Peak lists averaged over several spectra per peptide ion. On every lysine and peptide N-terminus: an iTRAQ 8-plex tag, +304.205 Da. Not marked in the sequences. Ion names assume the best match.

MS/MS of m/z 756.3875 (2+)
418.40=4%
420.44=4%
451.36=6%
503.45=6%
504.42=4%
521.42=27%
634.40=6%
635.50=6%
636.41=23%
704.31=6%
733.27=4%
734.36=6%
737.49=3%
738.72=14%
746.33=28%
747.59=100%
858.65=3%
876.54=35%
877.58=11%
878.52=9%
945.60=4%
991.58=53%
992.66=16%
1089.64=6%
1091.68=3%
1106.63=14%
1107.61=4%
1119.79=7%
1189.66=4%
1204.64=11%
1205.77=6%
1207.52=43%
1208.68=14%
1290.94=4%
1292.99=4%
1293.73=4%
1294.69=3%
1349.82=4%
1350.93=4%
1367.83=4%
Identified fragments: y5 = 634.40, y7 = 876.54, y8 = 991.58, y9 = 1106.63, b3 = 636.41, b7 = 1119.79, y7-H2O = 858.65, y9-NH3 = 1089.64, a4 = 737.49, a7 = 1091.68, b2 or y4 = 521.42, y7 13C = 877.58, y8 13C = 992.66, y9 13C = 1107.61
Candidates, best first:
1. TDDELLQMSR: 0.99
Chemical formula: C55[13C]7H106N17[15N]O23S; Calculated mass: 1510.7604 Da; Residues whose order the peaks leave open: E4-L5, L6-Q7, M8-R10

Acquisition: Source species: Arabidopsis thaliana. Fragmentation: CID. Fragments were measured at unit resolution, so match them within 0.5 m/z.